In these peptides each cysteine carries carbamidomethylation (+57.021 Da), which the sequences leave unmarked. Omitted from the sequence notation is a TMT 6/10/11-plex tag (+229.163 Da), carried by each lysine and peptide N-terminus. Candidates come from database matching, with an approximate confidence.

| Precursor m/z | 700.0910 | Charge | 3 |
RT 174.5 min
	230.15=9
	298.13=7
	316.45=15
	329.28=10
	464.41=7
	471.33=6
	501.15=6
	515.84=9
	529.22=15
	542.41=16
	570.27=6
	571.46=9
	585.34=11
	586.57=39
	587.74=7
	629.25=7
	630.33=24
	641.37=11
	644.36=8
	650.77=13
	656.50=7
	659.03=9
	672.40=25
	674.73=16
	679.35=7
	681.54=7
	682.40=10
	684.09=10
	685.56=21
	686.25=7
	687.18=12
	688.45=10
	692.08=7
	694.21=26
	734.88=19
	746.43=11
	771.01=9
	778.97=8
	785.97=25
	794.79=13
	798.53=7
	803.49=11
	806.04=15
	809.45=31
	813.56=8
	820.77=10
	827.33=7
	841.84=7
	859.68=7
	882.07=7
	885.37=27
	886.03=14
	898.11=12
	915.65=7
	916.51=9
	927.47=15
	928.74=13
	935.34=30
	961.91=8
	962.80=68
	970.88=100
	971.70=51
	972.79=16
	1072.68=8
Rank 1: VSITPAEVGVLVGKDR
Posterior probability: 99%
Chemical formula: C88[13C]8H166N22[15N]2O27
Mass error: -2.5 ppm
Explained intensity: 33%
Cleavages seen: 11 of 15
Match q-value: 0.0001
Source protein: Profilin-1 (Pfn1, P62963)
Residues: 41-56
Organism: Rattus norvegicus
Measured neutral mass: 2097.251 Da
Specificity: one end was not made by the enzyme
Peaks accounted for: {"b1": 329.28, "b3": 529.22, "b9(2+)": 542.41, "y9(2+)": 586.57, "y3-H2O": 629.25, "b4": 630.33, "y10(2+)": 650.77, "parent-H2O(3+)": 694.21, "y12(2+)": 734.88, "b6": 798.53, "y5": 803.49, "y14(2+)": 841.84, "y15(2+)": 885.37, "y6": 916.51, "b7": 927.47, "b15(2+)": 962.80, "y8": 1072.68}

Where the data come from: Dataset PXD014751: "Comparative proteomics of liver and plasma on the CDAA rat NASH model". In terms of species, the sample is from Rattus norvegicus. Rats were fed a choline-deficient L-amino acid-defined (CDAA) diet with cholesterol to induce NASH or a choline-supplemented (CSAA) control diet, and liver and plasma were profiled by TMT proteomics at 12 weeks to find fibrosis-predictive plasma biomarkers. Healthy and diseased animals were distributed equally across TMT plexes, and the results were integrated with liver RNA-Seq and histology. Sample conditions: strain: Han Wistar (RjHan:WI); time: 12 weeks on diet; diet: CDAA and CSAA animals mixed in one TMT plex. Enzyme used for proteolysis: trypsin. Tandem mass spectra were obtained on Orbitrap Fusion Lumos by means of CID fragmentation. Fragment tolerance: 0.5 m/z.